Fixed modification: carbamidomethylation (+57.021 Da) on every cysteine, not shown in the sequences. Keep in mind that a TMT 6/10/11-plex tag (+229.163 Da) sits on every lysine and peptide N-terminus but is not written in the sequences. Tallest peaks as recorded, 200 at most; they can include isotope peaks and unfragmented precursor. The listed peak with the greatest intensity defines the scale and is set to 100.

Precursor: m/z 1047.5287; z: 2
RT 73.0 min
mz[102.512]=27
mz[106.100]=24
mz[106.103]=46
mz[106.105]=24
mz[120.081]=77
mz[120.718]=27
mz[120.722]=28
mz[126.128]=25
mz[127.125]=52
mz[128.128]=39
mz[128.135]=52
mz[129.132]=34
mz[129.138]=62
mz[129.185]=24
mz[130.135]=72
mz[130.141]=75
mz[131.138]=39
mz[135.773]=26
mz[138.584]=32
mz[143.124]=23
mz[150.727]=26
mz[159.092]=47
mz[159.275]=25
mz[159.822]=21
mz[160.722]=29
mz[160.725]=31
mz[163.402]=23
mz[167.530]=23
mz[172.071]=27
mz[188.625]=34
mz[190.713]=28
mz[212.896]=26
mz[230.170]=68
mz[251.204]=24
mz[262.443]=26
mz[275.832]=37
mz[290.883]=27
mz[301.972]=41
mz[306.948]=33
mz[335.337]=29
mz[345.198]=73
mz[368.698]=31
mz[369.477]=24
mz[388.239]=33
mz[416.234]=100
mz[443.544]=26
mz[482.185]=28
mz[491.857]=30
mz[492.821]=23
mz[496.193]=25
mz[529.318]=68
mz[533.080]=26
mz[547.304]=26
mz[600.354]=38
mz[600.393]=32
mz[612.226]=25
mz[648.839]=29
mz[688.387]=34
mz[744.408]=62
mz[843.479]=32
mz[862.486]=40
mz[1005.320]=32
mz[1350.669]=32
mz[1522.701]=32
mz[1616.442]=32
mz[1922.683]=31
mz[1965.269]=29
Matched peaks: b1 +D (345.198) | b2 +A (416.234) | b3 +I (529.318) | b4 +A (600.354) | b6 +SG (744.408) | b7 +V (843.479) | a2 (388.239) | Imm-F (120.081) | intact tag (230.170) | tag reporter (126.128) | tag reporter (127.125) | tag reporter (128.128) | tag reporter (128.135) | tag reporter (129.132) | tag reporter (129.138) | tag reporter (130.135) | tag reporter (130.141) | tag reporter (131.138)
Peptide call: DAIASGVFNDLGSGSNIDL (prob. 0.65); or none of these (prob. 0.35)
Observed mass: 2093.043 Da

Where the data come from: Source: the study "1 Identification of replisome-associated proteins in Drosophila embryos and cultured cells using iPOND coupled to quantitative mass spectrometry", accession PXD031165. The origin of the sample is Drosophila melanogaster. Sample conditions: material: whole embryos; time: 3-5 h after egg laying (post-MZT); extract: iPOND streptavidin pull-down of EdU-labelled nascent chromatin; multiplexed conditions: EdU pulse and thymidine chase replicates. The enzyme used for digestion was trypsin. Fragmentation type: HCD.